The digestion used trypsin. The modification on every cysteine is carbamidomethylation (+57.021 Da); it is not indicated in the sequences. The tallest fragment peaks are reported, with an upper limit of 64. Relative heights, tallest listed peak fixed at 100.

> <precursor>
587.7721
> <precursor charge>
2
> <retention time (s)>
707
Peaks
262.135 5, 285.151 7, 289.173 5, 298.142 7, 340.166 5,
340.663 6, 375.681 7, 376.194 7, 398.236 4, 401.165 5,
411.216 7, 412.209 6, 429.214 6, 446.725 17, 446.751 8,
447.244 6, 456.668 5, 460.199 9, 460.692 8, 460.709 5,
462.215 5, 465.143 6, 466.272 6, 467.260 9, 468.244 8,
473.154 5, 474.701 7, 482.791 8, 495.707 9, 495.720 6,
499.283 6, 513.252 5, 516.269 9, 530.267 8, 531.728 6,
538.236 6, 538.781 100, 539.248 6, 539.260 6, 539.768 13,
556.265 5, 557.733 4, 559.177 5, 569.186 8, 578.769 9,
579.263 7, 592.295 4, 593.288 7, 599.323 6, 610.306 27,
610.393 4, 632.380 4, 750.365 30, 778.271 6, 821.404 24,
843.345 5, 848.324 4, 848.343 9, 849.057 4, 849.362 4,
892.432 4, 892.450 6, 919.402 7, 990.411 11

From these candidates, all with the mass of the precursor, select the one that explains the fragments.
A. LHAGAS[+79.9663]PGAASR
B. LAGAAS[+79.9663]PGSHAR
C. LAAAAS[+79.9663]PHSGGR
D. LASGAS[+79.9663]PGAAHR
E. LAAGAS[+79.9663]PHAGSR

LAAAAS[+79.9663]PHSGGR, candidate C.

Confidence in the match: 99%
Annotated peaks:
- 340.17: y7-H3PO4^2
- 375.68: y8-H3PO4^2
- 376.19: y4
- 398.24: b5
- 446.73: y10-H3PO4^2
- 460.20: y9^2
- 467.26: b6-H3PO4
- 473.15: AS[+79.9663]PH internal
- 495.71: y10^2
- 513.25: y5
- 538.78: precursor-H3PO4^2
- 578.77: precursor-H2O^2
- 579.26: precursor-NH3^2
- 592.30: y6-H2O
- 593.29: y6-NH3
- 610.31: y6
- 750.37: y8-H3PO4
- 821.40: y9-H3PO4
- 848.34: y8
- 892.43: y10-H3PO4
- 990.41: y10